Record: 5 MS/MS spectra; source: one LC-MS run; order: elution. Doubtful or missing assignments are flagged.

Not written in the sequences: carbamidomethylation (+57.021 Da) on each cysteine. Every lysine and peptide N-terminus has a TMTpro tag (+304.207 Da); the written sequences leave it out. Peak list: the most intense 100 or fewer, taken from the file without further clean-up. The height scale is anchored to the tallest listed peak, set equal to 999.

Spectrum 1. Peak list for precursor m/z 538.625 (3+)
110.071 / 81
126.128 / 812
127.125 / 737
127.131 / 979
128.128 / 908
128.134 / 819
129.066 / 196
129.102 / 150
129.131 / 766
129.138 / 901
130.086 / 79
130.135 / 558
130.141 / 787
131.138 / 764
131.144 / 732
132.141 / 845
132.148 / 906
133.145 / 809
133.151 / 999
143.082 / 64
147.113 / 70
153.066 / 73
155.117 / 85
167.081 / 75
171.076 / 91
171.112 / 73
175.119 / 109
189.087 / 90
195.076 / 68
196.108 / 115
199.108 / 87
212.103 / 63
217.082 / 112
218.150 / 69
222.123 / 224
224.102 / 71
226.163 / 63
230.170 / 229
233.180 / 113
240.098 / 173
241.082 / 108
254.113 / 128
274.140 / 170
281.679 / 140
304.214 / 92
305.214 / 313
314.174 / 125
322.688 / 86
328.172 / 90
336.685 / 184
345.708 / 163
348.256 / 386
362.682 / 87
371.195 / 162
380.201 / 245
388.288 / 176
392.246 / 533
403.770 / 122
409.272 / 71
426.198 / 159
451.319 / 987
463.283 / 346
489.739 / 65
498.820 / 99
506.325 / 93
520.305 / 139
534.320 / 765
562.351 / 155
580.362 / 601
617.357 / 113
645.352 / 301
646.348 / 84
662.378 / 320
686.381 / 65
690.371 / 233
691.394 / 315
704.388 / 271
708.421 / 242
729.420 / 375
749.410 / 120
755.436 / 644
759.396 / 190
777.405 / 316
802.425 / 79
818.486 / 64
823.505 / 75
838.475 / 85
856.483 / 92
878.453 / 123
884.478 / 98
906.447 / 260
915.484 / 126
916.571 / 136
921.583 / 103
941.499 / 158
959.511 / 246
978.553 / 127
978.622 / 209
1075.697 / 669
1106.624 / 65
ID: SQS[-18.0106]TSEQEK, 55% / SQSTS[-18.0106]EQEK, 25% / SQST[-18.0106]SEQEK, 10%
The doubt is over which residue is modified.
Marked peaks under the best match:
- tag reporter, 126.128
- tag reporter, 127.125
- tag reporter, 127.131
- tag reporter, 128.128
- tag reporter, 128.134
- tag reporter, 129.131
- tag reporter, 129.138
- tag reporter, 130.135
- tag reporter, 130.141
- tag reporter, 131.138
- tag reporter, 131.144
- tag reporter, 132.141
- tag reporter, 132.148
- tag reporter, 133.145
- tag reporter, 133.151
- y1++, 226.163
- y2-H2O++, 281.679
- intact tag, 305.214
- y3-H2O++, 345.708
- b1, 392.246
- y1, 451.319
- b2, 520.305
- y2-H2O, 562.351
- y2, 580.362
- a4, 662.378
- b4, 690.371
- y3-NH3, 691.394
- y3, 708.421
- a5, 749.410
- b5-H2O, 759.396
- b5, 777.405
- a6, 878.453
- b6, 906.447

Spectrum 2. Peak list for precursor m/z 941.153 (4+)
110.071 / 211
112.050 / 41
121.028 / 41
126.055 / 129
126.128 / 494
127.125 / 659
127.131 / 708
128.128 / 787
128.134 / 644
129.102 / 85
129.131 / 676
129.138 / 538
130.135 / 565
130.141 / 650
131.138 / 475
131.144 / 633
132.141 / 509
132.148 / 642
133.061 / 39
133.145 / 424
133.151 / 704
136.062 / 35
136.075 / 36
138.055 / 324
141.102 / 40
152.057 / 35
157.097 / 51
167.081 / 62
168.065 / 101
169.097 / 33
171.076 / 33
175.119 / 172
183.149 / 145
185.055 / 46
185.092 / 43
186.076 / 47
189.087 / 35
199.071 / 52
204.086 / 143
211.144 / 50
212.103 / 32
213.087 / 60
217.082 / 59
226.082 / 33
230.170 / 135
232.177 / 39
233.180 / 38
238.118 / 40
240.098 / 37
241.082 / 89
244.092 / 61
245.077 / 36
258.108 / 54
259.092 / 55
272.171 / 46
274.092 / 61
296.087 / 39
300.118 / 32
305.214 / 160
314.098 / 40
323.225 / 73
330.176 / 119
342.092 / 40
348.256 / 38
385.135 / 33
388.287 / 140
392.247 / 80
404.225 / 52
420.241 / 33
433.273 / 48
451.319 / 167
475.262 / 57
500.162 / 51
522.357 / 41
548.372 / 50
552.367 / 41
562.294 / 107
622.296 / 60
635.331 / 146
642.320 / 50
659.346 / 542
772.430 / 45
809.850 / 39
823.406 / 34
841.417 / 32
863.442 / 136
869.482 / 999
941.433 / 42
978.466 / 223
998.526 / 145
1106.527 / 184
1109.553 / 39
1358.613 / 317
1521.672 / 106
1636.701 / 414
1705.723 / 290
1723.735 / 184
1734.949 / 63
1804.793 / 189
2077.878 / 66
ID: QSDLDDQHDYDSVAS[+79.9663]DEDTDQEPLPSAGATR, 70% / QSDLDDQHDYDS[+79.9663]VASDEDTDQEPLPSAGATR, 15% / QSDLDDQHDYDSVASDEDT[+79.9663]DQEPLPSAGATR, 15%
The doubt is over which residue is modified.
Marked peaks under the best match:
- immonium H, 110.071
- tag reporter, 126.128
- tag reporter, 127.125
- tag reporter, 127.131
- tag reporter, 128.128
- tag reporter, 128.134
- tag reporter, 129.131
- tag reporter, 129.138
- tag reporter, 130.135
- tag reporter, 130.141
- tag reporter, 131.138
- tag reporter, 131.144
- tag reporter, 132.141
- tag reporter, 132.148
- tag reporter, 133.145
- tag reporter, 133.151
- immonium Y, 136.075
- int(PS-CO), 157.097
- int(PS-H2O), 167.081
- y1, 175.119
- int(PL-CO), 183.149
- int(PS), 185.092
- int(DT-CO), 189.087
- int(DT-H2O), 199.071
- int(PL), 211.144
- int(DT), 217.082
- int(QE-H2O), 240.098
- int(DQ), 244.092
- int(DE), 245.077
- int(QE), 258.108
- intact tag, 305.214
- y7++, 330.176
- y4, 404.225
- b1, 433.273
- y5, 475.262
- y6, 562.294
- b8++, 622.296
- b3, 635.331
- y7-NH3, 642.320
- y7, 659.346
- y8, 772.430
- b11-H2O++, 809.850
- b5, 863.442
- y9, 869.482
- b6, 978.466
- y10, 998.526
- b7, 1106.527
- y11-NH3, 1109.553
- b9, 1358.613
- b10, 1521.672
- b11, 1636.701
- b12-H2O, 1705.723
- b12, 1723.735
- b13-H2O, 1804.793
- b16-H3PO4, 2077.878

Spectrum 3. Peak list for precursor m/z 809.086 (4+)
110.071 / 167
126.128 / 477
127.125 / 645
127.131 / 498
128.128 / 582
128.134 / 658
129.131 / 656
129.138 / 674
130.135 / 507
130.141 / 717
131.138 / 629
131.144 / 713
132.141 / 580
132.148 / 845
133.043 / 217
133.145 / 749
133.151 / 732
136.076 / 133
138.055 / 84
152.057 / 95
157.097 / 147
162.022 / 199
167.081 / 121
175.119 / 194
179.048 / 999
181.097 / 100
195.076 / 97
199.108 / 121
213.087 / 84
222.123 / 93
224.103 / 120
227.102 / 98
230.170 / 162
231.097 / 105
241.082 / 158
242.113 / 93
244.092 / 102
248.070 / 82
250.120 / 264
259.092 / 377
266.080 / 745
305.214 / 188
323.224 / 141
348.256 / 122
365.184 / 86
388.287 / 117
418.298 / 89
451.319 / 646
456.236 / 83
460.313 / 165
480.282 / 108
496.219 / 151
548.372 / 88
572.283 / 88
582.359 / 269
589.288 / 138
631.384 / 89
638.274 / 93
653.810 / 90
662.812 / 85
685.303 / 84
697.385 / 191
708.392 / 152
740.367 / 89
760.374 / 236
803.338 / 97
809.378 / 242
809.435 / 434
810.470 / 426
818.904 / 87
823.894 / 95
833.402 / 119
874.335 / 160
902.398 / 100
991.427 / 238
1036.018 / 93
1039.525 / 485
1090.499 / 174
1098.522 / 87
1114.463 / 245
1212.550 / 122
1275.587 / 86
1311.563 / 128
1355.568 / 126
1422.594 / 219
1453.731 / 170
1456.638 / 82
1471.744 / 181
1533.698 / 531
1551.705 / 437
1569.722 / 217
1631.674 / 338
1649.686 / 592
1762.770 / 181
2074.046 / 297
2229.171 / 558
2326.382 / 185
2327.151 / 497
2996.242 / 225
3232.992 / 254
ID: S[+79.9663]RTLS[+79.9663]QSSES[+79.9663]GTLPSGPPGHTMEVSC, 20% / SRT[+79.9663]LS[+79.9663]QSSES[+79.9663]GTLPSGPPGHTMEVSC, 15% / S[+79.9663]RTLS[+79.9663]QSSESGT[+79.9663]LPSGPPGHTMEVSC, 15% / S[+79.9663]RTLS[+79.9663]QS[+79.9663]SESGTLPSGPPGHTMEVSC, 10%
The doubt is over which residue is modified.
Marked peaks under the best match:
- immonium H, 110.071
- tag reporter, 126.128
- tag reporter, 127.125
- tag reporter, 127.131
- tag reporter, 128.128
- tag reporter, 128.134
- tag reporter, 129.131
- tag reporter, 129.138
- tag reporter, 130.135
- tag reporter, 130.141
- tag reporter, 131.138
- tag reporter, 131.144
- tag reporter, 132.141
- tag reporter, 132.148
- immonium C(cam), 133.043
- tag reporter, 133.145
- tag reporter, 133.151
- y1, 179.048
- int(PSG-H2O), 224.103
- int(PSG), 242.113
- y2-H2O, 248.070
- y2, 266.080
- intact tag, 305.214
- b3++, 365.184
- b5-H3PO4++, 456.236
- b5-H2O++, 496.219
- b3-H3PO4, 631.384
- b12-H2O++, 874.335
- b5-H2O, 991.427
- b6-H3PO4, 1039.525
- y10, 1114.463
- b8, 1311.563
- y13, 1355.568
- b9-H2O, 1422.594

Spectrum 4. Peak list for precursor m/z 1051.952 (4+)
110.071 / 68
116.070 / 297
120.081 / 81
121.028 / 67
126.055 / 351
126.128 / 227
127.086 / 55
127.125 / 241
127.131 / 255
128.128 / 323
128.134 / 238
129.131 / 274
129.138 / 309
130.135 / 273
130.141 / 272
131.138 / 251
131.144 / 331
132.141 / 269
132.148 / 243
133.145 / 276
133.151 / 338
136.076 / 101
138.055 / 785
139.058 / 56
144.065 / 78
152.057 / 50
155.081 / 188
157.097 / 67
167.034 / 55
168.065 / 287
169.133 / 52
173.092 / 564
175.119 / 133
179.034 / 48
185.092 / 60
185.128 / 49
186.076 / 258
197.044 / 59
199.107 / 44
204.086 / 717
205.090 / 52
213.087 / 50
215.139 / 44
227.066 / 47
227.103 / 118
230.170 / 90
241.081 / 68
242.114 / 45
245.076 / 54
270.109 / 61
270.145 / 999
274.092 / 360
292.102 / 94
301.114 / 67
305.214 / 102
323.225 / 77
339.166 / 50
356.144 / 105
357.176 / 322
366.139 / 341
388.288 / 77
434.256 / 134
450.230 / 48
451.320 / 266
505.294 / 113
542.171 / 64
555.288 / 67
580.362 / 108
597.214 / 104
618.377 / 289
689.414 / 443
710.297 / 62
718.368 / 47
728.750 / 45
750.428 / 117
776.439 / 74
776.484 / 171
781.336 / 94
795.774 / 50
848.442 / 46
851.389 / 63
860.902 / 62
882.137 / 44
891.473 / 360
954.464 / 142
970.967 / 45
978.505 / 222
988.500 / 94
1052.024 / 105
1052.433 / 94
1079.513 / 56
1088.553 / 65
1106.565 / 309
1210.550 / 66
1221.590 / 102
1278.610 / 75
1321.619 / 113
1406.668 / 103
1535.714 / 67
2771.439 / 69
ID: EALASDSQN[+0.9840]GQEQGS[+79.9663]CPEEGSDIALEDSATDTAVSPGP, 90%
Elemental formula: C160[13C]7H264N43[15N]2O77PS
Marked peaks:
- y1, 116.070
- tag reporter, 126.128
- tag reporter, 127.125
- tag reporter, 127.131
- tag reporter, 128.128
- tag reporter, 128.134
- tag reporter, 129.131
- tag reporter, 129.138
- tag reporter, 130.135
- tag reporter, 130.141
- tag reporter, 131.138
- tag reporter, 131.144
- tag reporter, 132.141
- tag reporter, 132.148
- tag reporter, 133.145
- tag reporter, 133.151
- y2-H2O, 155.081
- y2, 173.092
- int(SPG), 242.114
- y3, 270.145
- int(QN[+0.9840]G), 301.114
- intact tag, 305.214
- y4-H2O, 339.166
- int(PEE), 356.144
- y4, 357.176
- b1, 434.256
- b2, 505.294
- b3, 618.377
- b4, 689.414
- b5, 776.439
- b6, 891.473
- b7, 978.505
- b8-H2O, 1088.553
- b8, 1106.565
- b9, 1221.590
- b10, 1278.610
- b11, 1406.668
- b12, 1535.714

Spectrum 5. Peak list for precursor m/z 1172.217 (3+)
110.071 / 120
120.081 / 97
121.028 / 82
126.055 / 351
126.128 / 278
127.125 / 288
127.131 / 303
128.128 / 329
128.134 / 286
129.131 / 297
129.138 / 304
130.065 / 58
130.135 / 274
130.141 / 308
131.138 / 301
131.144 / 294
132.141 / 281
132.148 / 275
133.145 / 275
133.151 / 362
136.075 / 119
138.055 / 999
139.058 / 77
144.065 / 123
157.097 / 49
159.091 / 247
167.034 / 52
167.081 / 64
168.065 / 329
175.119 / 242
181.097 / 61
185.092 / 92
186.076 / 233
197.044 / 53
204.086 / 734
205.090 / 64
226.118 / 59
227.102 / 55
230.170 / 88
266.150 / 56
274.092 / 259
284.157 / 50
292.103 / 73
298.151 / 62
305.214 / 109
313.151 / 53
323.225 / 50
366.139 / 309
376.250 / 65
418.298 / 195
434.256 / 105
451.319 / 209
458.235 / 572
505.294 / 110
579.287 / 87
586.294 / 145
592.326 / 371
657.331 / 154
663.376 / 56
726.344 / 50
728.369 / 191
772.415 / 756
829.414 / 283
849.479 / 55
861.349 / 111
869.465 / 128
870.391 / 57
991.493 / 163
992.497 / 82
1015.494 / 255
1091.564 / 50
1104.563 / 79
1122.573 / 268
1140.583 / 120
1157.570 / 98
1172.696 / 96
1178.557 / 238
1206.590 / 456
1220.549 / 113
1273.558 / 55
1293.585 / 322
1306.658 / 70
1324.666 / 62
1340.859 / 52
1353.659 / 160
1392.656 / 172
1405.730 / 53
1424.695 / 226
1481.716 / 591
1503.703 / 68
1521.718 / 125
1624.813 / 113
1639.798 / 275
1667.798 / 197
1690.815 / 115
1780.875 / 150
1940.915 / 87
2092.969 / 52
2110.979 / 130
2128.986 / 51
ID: RSDAEEVDFAGWLCSTIGLNQPST[+79.9663]PTHAA, 45% / RSDAEEVDFAGWLCSTIGLNQPSTPT[+79.9663]HAA, 35% / RSDAEEVDFAGWLCSTIGLNQPS[+79.9663]TPTHAA, 15%
The doubt is over which residue is modified.
Marked peaks under the best match:
- immonium H, 110.071
- immonium F, 120.081
- tag reporter, 126.128
- tag reporter, 127.125
- tag reporter, 127.131
- tag reporter, 128.128
- tag reporter, 128.134
- tag reporter, 129.131
- tag reporter, 129.138
- tag reporter, 130.135
- tag reporter, 130.141
- tag reporter, 131.138
- tag reporter, 131.144
- tag reporter, 132.141
- tag reporter, 132.148
- tag reporter, 133.145
- tag reporter, 133.151
- immonium W, 159.091
- y3, 298.151
- intact tag, 305.214
- int(QPS), 313.151
- y6-H3PO4, 579.287
- b3, 663.376
- y8, 861.349
- b7, 1091.564
- b8, 1206.590
- y12, 1273.558
- b9, 1353.659
- b10, 1424.695
- b11, 1481.716
- a12, 1639.798
- b12, 1667.798
- b13, 1780.875
- b14, 1940.915
- b16-H2O, 2110.979
- b16, 2128.986

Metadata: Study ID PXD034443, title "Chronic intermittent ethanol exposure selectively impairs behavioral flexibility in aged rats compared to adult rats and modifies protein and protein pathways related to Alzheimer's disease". Material from Rattus norvegicus was analysed. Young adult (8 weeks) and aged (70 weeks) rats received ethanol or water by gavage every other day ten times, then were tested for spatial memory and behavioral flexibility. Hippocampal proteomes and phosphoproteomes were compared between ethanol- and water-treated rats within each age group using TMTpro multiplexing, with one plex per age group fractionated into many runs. Proteolytic enzyme: trypsin. MS instrument: Q Exactive HF.